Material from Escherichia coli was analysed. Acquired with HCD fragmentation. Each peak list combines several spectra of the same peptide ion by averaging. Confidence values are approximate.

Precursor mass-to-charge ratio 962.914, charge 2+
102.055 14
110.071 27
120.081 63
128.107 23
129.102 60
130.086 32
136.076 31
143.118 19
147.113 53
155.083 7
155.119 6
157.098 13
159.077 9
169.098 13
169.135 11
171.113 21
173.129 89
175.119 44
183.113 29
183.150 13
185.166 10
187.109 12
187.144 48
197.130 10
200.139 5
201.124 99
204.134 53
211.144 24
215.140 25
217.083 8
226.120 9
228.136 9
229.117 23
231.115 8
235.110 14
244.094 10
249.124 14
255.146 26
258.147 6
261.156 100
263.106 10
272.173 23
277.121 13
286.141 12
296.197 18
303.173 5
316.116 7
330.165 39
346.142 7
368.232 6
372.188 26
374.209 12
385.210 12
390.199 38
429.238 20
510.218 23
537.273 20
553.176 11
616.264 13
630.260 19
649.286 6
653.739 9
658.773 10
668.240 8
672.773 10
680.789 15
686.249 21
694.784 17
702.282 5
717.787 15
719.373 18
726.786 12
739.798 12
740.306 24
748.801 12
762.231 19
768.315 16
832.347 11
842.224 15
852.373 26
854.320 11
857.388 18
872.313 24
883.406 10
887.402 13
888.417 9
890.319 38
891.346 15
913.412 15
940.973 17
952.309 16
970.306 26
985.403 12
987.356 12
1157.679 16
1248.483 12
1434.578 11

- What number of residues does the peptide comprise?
  The peptide has 18 residues.

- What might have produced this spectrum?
  VTIDFTGSVDGEEFEGGK with a potassium ion in place of a proton (+37.956 Da); the site is not settled (confidence 0.99)

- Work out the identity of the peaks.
  102.055 E immonium, 120.081 F immonium, 129.102 y1-H2O+, 130.086 y1-NH3+, 147.113 y1+, 159.077 internal TG, 173.129 a2+, 183.113 b2-H2O+, 187.109 y2-NH3+, 187.144 internal TI-CO, 197.130 internal TI-H2O, 201.124 b2+, 204.134 y2+, 215.140 internal TI, 229.117 internal ID, 231.115 internal FT-H2O, 235.110 internal DF-CO, 244.094 internal EGG, 249.124 internal FT, 261.156 y3+, 263.106 internal DF, 277.121 internal FE, 296.197 b3-H2O+, 330.165 internal TID, 372.188 y4-H2O+, 390.199 y4+, 429.238 b4+, 537.273 y5+, 686.249 y6-H2O+, 739.798 y14-H2O++, 748.801 y14++, 872.313 y8-H2O+, 987.356 y9-H2O+, 1248.483 y12+